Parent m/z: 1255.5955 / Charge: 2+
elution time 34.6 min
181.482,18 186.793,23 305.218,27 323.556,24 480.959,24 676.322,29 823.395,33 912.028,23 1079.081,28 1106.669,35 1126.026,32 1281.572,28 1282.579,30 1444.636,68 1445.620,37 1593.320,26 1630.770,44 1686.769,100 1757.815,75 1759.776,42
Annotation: y9 823.395; y13 1281.572; y14 +Y 1444.636; y17 +GGK 1686.769; y18 +A 1757.815; y13 isotope 1282.579
Proposed peptide: IFTYDIAGGKYEEEAFAATGSGGR [60%]

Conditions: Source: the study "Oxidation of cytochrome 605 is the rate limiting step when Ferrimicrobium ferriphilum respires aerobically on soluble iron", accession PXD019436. Sampled organism(s): Ferrimicrobium acidiphilum DSM 19497. The sample: strain: DSM 19497; material: cells. Cleaved with trypsin. Measured on Orbitrap Fusion (HCD).